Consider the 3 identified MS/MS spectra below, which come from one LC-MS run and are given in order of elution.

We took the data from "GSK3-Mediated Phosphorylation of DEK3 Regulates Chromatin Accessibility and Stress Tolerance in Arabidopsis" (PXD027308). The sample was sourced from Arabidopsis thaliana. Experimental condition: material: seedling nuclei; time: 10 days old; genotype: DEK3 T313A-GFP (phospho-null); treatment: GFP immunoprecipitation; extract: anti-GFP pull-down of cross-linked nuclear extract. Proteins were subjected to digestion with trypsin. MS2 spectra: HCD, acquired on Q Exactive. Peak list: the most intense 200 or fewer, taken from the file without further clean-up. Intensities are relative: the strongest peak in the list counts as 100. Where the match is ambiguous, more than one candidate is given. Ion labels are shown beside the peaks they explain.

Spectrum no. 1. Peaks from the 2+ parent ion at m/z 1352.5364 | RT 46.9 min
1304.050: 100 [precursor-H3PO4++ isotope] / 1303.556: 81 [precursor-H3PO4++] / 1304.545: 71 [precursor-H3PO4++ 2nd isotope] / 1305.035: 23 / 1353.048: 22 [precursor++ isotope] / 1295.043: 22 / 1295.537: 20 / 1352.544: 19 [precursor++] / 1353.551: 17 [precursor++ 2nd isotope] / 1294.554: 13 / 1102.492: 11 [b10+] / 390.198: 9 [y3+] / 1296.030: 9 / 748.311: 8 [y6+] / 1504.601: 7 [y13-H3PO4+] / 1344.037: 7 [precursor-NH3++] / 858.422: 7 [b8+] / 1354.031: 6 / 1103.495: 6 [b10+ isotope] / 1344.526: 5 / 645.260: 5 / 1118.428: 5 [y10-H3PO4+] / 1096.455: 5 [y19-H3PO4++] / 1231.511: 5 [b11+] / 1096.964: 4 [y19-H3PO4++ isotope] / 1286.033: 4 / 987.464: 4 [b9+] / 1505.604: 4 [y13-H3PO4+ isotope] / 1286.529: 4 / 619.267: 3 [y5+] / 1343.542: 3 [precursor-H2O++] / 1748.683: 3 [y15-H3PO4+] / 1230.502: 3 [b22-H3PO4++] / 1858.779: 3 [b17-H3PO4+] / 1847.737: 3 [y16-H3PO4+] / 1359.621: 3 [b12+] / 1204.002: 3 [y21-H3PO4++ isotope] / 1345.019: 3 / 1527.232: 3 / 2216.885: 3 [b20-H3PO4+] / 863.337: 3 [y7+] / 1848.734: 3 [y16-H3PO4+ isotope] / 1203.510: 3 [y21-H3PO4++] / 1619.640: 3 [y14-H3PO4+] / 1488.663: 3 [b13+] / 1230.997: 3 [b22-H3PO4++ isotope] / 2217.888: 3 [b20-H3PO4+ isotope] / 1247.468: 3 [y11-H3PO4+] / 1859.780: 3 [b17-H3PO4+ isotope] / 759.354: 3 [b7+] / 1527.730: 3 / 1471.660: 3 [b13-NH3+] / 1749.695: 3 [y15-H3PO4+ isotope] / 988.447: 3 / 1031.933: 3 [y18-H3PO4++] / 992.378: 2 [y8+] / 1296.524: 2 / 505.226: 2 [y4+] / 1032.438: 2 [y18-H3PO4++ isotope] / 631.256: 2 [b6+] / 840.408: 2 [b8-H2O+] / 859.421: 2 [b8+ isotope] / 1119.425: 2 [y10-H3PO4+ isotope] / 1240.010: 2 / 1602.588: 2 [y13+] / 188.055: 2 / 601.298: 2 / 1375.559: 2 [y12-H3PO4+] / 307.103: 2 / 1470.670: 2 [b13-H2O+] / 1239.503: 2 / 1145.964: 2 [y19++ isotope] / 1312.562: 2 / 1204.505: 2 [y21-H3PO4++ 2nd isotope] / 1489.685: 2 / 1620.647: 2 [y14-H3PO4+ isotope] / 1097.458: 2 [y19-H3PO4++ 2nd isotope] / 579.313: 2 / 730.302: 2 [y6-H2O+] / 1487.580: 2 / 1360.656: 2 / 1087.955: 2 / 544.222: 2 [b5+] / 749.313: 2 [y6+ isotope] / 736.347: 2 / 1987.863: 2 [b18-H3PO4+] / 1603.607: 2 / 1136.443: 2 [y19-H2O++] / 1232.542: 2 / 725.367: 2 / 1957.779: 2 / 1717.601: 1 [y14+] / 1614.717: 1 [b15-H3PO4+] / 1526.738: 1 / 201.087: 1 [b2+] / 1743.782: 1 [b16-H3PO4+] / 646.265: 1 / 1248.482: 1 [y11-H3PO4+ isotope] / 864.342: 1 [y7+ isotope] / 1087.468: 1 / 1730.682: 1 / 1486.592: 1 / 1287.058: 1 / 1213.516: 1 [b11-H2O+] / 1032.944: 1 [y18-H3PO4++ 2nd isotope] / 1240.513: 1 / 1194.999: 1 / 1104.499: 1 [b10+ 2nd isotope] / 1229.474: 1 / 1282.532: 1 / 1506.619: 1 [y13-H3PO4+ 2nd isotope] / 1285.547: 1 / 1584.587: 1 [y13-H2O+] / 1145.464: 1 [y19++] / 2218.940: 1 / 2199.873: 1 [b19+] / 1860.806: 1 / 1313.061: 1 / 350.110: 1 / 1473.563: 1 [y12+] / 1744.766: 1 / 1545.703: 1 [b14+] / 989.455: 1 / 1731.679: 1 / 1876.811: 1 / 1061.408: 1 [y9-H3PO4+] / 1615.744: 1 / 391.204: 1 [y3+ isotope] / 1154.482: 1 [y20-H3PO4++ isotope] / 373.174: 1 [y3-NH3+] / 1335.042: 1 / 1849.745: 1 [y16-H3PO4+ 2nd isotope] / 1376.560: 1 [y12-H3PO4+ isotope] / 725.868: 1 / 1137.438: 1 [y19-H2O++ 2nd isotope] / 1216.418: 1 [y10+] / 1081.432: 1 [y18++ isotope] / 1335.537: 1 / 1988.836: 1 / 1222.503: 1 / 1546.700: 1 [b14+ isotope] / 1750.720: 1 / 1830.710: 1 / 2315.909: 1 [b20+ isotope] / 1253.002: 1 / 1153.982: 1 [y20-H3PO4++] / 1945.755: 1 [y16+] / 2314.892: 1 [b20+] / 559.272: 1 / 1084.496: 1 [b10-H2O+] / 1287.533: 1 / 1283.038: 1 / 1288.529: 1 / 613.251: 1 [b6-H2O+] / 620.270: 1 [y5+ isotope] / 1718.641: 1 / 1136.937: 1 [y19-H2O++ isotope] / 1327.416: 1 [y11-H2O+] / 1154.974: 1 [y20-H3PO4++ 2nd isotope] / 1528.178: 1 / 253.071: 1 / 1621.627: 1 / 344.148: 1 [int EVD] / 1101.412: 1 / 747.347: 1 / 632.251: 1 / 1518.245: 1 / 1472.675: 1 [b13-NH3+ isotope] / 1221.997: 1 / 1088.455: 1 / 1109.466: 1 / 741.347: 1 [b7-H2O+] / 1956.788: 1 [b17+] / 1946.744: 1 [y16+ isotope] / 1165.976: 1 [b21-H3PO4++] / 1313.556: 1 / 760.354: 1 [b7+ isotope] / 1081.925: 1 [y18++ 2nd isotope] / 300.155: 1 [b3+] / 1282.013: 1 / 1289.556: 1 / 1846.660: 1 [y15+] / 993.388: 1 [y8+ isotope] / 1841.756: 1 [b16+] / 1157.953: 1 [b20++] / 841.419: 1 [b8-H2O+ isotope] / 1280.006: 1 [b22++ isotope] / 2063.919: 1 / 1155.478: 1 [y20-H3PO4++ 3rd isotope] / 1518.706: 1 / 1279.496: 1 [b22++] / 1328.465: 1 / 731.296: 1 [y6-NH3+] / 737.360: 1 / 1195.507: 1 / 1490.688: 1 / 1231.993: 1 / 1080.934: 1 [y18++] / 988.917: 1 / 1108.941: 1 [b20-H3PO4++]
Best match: AEVDESKVEDEKEGS[+79.9663]EDENDNEK
How sure: very high
Alternative assignments: none

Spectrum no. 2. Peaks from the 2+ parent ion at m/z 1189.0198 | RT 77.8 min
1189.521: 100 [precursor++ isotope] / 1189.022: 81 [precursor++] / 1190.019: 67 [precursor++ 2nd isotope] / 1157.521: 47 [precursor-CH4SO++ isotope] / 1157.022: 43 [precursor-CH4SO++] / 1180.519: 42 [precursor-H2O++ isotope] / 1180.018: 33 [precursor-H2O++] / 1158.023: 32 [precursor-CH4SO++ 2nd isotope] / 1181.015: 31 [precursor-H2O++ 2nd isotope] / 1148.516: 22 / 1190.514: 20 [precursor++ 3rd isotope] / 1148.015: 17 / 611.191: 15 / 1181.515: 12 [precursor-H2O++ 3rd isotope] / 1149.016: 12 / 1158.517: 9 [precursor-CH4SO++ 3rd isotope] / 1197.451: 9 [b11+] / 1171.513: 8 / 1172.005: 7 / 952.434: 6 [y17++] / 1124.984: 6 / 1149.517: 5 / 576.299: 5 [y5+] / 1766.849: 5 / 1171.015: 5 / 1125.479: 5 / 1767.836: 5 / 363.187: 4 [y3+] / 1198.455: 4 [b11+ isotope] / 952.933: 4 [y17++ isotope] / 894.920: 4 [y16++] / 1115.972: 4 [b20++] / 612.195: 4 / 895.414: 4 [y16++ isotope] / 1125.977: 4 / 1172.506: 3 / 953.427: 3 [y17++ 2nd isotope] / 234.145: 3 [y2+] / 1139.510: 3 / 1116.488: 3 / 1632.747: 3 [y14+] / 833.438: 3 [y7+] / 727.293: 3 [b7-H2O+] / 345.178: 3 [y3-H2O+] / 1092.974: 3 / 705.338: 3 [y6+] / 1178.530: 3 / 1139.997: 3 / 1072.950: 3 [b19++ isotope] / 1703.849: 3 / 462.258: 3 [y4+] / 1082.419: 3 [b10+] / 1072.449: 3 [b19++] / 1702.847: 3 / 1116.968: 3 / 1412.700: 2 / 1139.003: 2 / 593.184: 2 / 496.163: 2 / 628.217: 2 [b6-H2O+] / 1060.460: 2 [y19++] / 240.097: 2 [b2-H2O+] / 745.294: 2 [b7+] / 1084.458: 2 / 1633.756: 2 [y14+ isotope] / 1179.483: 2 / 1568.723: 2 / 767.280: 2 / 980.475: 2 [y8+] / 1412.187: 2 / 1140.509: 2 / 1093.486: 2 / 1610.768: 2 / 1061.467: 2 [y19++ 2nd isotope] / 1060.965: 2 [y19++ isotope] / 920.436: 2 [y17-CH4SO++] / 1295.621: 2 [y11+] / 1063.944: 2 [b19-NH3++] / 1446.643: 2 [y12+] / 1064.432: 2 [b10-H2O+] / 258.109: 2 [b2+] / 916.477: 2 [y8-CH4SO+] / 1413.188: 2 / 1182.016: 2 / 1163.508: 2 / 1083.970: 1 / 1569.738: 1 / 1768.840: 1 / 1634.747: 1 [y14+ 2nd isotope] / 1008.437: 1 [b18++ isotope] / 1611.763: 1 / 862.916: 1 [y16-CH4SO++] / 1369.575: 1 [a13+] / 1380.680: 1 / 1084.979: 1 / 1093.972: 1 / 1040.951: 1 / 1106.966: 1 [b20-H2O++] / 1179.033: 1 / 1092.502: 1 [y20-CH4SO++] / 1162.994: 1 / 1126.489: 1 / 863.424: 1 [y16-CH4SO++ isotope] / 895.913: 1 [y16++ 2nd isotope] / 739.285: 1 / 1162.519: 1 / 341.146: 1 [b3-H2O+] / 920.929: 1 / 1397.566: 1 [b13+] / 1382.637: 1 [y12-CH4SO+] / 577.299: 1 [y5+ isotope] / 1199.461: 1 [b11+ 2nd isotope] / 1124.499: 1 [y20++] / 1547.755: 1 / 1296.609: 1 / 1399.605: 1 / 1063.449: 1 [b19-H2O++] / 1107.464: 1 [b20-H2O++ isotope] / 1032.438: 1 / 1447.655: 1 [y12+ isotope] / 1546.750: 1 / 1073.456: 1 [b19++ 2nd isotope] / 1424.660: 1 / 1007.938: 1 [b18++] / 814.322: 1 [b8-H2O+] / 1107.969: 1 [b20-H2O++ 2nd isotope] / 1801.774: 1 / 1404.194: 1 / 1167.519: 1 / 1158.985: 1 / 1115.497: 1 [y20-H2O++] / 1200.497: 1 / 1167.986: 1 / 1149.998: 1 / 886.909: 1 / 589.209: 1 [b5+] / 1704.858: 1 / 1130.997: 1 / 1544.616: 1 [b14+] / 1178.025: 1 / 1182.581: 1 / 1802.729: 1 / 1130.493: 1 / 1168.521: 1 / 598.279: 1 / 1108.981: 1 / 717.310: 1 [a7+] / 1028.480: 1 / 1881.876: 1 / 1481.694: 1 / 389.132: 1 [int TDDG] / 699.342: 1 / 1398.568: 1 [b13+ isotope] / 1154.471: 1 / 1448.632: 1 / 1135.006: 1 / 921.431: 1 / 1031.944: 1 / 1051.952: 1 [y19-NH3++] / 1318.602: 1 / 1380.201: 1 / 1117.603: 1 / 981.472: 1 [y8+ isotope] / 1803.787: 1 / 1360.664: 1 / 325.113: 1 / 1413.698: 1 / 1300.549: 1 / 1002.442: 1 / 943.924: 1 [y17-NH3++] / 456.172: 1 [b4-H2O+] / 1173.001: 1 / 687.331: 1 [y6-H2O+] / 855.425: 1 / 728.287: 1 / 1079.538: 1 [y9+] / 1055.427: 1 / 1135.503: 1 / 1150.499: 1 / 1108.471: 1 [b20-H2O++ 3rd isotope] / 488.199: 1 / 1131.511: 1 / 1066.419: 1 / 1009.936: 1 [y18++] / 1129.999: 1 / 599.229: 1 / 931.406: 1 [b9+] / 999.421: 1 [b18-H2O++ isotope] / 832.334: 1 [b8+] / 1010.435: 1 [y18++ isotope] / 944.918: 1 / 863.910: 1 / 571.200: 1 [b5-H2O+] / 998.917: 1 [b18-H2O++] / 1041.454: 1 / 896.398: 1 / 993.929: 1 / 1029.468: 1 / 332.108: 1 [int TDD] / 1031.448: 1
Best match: EQTDDGVSVEDTVM[+15.9949]KENVESK + a sodium ion in place of a proton (+21.982 Da) (site open)
How sure: high
Alternative assignments: none

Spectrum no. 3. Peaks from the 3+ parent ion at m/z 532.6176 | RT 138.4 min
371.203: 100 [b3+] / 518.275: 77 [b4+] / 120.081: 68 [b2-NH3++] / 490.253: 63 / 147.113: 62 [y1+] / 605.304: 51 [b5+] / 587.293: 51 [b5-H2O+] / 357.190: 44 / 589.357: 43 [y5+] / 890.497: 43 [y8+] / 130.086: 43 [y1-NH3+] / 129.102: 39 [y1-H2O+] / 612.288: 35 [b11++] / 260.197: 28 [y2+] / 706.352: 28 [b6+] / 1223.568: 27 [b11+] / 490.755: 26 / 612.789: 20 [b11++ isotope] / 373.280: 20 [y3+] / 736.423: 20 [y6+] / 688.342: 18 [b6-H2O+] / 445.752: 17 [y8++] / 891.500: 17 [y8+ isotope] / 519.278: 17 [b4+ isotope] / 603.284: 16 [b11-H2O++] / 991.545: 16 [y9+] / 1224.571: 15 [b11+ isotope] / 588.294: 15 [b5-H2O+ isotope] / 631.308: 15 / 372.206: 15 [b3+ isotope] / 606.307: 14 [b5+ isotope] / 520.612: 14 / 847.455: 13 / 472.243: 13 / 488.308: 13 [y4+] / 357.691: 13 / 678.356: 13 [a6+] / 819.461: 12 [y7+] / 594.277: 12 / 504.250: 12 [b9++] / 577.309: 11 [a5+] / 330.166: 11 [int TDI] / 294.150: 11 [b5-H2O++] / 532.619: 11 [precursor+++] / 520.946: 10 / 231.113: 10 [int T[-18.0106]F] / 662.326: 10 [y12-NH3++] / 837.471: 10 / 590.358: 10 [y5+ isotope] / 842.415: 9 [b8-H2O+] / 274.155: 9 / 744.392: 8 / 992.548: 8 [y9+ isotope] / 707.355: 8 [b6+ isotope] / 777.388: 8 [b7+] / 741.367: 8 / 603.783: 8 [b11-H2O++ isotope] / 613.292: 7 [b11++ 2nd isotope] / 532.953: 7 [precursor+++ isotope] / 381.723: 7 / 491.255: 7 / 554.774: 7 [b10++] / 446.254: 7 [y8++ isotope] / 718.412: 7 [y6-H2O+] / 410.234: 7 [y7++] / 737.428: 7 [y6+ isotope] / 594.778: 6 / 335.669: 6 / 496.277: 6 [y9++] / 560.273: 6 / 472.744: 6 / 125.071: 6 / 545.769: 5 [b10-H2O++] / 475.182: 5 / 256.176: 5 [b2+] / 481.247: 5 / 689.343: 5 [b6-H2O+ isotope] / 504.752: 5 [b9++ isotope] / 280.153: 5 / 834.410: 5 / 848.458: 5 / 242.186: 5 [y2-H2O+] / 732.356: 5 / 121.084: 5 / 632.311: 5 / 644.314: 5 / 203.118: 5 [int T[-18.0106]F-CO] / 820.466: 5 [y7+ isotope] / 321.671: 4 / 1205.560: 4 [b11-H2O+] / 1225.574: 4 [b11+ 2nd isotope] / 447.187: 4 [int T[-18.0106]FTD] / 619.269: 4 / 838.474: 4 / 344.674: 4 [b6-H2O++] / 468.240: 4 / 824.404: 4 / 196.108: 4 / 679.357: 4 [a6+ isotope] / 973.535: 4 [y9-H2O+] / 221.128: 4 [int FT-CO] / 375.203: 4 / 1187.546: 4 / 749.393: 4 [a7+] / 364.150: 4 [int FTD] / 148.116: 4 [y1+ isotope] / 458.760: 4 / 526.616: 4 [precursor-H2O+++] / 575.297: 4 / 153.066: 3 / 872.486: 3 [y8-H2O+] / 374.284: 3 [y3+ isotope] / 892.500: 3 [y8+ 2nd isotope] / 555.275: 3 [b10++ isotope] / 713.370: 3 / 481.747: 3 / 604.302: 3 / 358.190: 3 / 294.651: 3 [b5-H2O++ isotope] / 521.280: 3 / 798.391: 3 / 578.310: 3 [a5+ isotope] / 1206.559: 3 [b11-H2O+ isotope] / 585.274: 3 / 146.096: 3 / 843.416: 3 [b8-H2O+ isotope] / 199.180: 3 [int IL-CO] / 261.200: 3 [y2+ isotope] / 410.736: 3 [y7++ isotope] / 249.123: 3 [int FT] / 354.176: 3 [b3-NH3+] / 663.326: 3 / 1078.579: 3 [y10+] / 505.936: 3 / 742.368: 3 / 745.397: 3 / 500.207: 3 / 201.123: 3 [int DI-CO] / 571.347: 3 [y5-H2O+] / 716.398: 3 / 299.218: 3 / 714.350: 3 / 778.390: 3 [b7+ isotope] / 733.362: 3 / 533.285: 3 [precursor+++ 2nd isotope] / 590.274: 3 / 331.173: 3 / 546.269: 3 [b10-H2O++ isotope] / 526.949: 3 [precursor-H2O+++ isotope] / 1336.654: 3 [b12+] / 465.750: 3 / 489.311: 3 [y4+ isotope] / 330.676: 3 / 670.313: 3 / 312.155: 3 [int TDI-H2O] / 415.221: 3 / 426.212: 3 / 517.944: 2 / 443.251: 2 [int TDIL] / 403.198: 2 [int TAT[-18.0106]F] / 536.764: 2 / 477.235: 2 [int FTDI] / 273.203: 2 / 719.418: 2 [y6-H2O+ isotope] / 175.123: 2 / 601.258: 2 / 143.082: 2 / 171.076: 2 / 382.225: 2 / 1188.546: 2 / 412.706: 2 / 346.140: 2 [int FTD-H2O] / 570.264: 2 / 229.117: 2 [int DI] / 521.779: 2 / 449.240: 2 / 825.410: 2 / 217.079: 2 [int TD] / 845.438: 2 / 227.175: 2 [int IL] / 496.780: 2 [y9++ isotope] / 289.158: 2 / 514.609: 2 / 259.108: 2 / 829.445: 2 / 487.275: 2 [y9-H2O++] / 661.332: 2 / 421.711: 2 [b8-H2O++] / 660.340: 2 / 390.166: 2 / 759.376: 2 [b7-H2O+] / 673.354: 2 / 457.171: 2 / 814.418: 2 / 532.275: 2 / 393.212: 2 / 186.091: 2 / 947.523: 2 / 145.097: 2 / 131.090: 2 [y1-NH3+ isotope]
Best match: RVDFSTAT[-18.0106]FTDILK
How sure: high
Alternative assignments: none